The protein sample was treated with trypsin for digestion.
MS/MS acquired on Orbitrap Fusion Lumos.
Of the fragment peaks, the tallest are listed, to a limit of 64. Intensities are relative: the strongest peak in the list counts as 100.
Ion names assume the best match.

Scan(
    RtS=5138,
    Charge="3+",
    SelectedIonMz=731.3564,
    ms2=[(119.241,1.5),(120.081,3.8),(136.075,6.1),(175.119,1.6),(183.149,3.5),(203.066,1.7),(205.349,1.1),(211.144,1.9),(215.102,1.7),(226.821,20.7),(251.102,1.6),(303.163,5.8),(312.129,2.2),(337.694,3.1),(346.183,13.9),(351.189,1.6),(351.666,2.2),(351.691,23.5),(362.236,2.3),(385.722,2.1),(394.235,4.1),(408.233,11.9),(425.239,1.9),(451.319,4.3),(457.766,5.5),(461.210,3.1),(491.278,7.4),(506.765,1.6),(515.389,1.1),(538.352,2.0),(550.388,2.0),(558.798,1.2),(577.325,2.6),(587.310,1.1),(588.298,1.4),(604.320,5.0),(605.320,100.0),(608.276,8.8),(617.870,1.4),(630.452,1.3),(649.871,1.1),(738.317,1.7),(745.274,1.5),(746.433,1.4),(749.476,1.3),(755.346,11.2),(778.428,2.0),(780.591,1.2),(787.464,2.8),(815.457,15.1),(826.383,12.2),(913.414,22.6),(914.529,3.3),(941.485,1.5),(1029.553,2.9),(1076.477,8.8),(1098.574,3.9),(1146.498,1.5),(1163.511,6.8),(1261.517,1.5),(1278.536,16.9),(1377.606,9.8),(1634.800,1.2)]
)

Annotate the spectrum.
175.119 [y1], 346.183 [y3], 461.210 [y4], 608.276 [y5], 755.346 [y6], 826.383 [y7], 913.414 [y8], 1076.477 [y9], 1163.511 [y10], 1278.536 [y11], 1377.606 [y12], 362.236 [b1], 491.278 [b2], 605.320 [b3], 815.457 [b5], 914.529 [b6], 1029.553 [b7], 738.317 [y6-NH3], 1261.517 [y11-NH3], 587.310 [b3-H2O], 588.298 [b3-NH3], 1098.574 [b8-H2O], 577.325 [a3], 787.464 [a5], 183.149 [PL-CO internal], 203.066 [DS internal], 211.144 [PL internal], 215.102 [VD internal], 251.102 [SY internal], 425.239 [PLVD internal], 120.081 [Imm-F], 136.075 [Imm-Y]

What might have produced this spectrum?
[TMTpro]-GENPLVDSYSAFFDNGR (0.99)